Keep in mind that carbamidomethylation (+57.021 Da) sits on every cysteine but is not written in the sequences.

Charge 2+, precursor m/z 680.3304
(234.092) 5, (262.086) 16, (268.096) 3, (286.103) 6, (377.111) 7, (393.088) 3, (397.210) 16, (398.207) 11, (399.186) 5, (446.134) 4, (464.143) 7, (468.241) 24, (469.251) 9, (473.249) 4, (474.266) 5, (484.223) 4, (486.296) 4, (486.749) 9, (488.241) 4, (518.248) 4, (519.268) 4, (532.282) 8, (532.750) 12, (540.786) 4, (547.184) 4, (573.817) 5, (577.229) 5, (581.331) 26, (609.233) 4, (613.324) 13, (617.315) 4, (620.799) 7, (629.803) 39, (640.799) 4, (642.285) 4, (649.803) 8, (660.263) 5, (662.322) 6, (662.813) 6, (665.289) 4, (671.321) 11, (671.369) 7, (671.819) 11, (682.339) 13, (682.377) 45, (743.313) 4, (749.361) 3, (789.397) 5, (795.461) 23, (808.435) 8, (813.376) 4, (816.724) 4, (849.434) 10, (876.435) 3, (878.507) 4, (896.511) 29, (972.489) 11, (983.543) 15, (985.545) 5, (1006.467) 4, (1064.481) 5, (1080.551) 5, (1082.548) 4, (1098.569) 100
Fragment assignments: a2 at 234.09, b2 at 262.09, b3 at 377.11, y3 at 397.21, b4-H2O at 446.13, b4 at 464.14, y4 at 468.24, y10-H2O²⁺ at 540.79, b5-H2O at 547.18, y5 at 581.33, y11-H2O²⁺ at 620.80, y11²⁺ at 629.80, b6-H2O at 660.26, p-H2O²⁺ at 671.32, p-NH3²⁺ at 671.82, y6 at 682.38, y7 at 795.46, y8-H2O at 878.51, y8 at 896.51, y9 at 983.54, y10-H2O at 1080.55, y10 at 1098.57
Match: TCN[Deamidated]STLTLASYK
Confidence: 99%
Alternative assignments: n/a
Molecular formula: C57H94N14O22S | Calculated mass: 1358.6388 Da | Bonds covered: 9 of 11 | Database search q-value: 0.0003 | Observed mass: 1358.646 Da

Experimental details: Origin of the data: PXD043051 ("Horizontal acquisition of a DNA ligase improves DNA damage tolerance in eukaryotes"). The sample comes from Adineta vaga. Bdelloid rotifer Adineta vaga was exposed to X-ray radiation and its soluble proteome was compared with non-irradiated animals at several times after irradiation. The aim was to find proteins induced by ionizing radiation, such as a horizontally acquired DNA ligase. Sample details: material: whole animal soluble protein extract. The digest was prepared with trypsin. The instrument was timsTOF Pro.